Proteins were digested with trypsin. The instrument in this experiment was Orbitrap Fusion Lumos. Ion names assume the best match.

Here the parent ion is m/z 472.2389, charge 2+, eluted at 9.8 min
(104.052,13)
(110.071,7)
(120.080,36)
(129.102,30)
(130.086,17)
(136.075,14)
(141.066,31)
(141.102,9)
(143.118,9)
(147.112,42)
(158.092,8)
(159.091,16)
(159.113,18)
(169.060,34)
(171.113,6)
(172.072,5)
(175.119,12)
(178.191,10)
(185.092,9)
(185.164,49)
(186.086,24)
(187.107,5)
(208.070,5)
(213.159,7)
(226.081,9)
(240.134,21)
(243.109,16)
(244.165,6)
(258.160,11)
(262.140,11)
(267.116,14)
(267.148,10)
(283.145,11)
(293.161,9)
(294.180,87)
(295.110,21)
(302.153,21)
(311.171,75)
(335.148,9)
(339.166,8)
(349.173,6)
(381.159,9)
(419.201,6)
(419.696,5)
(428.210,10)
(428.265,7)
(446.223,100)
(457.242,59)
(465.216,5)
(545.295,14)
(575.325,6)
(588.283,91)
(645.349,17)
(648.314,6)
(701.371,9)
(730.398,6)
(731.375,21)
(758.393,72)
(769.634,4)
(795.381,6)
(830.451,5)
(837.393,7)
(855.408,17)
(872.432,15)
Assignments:
- imm. M, 104.05
- imm. F, 120.08
- y1-H2O+, 129.10
- y1-NH3+, 130.09
- imm. Y, 136.08
- internal-GL-CO, 143.12
- y1+, 147.11
- a2+, 158.09
- b2-NH3+, 169.06
- internal-GL, 171.11
- internal-NG, 172.07
- b2+, 186.09
- b3-NH3+, 226.08
- b3+, 243.11
- internal-MY-CO, 267.12
- y2+, 294.18
- internal-MY, 295.11
- internal-GLM, 302.15
- b4-NH3+, 339.17
- y7-NH3++, 428.21
- y3+, 457.24
- internal-GLMY, 465.22
- y4+, 588.28
- y5+, 701.37
- y6+, 758.39
- y7-NH3+, 855.41
- y7+, 872.43
Best match: ANGLMYFK
Conf.: 99%
Elemental formula: C44H66N10O11S | Precursor error: -0.1 ppm | Intensity explained: 55% | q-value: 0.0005 | Residues the ladder does not order: none